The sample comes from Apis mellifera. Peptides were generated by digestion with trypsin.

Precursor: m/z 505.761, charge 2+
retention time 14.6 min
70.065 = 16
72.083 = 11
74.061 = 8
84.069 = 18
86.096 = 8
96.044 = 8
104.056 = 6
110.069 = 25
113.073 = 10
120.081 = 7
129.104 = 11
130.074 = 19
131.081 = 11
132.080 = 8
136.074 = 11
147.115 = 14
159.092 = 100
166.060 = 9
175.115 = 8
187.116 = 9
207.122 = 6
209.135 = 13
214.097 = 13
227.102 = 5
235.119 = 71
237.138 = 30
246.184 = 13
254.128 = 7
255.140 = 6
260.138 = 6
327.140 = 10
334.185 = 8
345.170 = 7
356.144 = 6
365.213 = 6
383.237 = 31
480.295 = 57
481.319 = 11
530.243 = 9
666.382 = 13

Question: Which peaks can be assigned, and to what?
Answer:
- 147.12: y1 +K
- 246.18: y2 +V
- 383.24: y3 +H
- 480.30: y4 +P
- 666.38: y5 +W
- 129.10: y1-H2O
- 131.08: a2
- 207.12: int(PH-CO)
- 235.12: int(PH)
- 237.14: int(HV)
- 334.19: int(PHV)
- 70.07: immonium P
- 72.08: immonium V
- 74.06: immonium T
- 110.07: immonium H
- 159.09: immonium W

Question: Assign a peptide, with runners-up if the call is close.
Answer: GTWWPHVK, 99%

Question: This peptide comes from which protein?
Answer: Aspartate aminotransferase (412675, A0A7M7R6C8), residues 29 to 36.

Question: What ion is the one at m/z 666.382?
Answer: The signal at m/z 666.382 is annotated y5: the last 5 residues (WPHVK), charge 1+.